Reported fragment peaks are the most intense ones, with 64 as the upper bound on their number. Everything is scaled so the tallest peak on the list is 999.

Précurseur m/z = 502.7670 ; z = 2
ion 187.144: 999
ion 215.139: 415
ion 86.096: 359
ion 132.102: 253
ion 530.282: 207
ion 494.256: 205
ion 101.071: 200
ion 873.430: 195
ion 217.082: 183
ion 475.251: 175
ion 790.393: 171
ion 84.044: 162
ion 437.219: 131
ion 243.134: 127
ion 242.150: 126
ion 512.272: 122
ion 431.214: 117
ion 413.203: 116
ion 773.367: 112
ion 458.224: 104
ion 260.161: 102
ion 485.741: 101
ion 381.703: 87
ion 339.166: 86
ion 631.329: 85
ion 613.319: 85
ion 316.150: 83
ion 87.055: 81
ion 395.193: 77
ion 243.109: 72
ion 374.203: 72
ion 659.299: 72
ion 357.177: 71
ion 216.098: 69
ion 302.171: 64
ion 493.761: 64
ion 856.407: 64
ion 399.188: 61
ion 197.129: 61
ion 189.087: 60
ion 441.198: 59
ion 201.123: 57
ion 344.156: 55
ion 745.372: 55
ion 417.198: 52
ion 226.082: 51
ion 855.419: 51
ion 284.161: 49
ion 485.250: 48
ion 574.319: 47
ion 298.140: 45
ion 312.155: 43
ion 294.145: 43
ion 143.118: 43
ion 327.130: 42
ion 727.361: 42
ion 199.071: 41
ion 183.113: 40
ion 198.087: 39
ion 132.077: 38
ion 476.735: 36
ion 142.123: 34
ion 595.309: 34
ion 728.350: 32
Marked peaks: a2 (187.144) | b2 (215.139) | immonium L/I (86.096) | y1 (132.102) | b5 (530.282) | prec-NH3^2 (494.256) | immonium Q (101.071) | b8 (873.430) | SE internal (217.082) | y4 (475.251) | y7 (790.393) | immonium E-H2O (84.044) | y2-NH3 (243.134) | y2-H2O (242.150) | b5-H2O (512.272) | b4 (431.214) | b4-H2O (413.203) | y7-NH3 (773.367) | y4-NH3 (458.224) | y2 (260.161) | b6 (631.329) | b6-H2O (613.319) | SEV internal (316.150) | immonium N (87.055) | NQ internal (243.109) | y3 (374.203) | y3-NH3 (357.177) | TN internal (216.098) | b3 (302.171) | prec-H2O^2 (493.761) | b8-NH3 (856.407) | b2-H2O (197.129) | SE-CO internal (189.087) | LS internal (201.123) | TNQ internal (344.156) | b7 (745.372) | SEVT internal (417.198) | b8-H2O (855.419) | b3-H2O (284.161) | y5 (574.319) | SEV-H2O internal (298.140) | b7-H2O (727.361) | SE-H2O internal (199.071) | LS-H2O internal (183.113) | TN-H2O internal (198.087) | b7-NH3 (728.350)
Assignment: TLSEVTNQL [very high]
Chemical formula: C42H73N11O17; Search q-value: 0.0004; Organism: Homo sapiens; Stretches of unproven order: T1-L2

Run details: Derived from Homo sapiens. Recorded for this sample: run type: fraction series; strain: SK-N-MC expressing HLA-A*02:01; material: cells; health: Ewing sarcoma; treatment: interferon gamma; dose: 100 IU/mL; time: 24 h; extract: HLA class I peptides (bb7.2 immunoprecipitation); fraction: 7. No protease was used to prepare these peptides. Fragmentation was carried out by HCD, with Orbitrap Fusion as the instrument.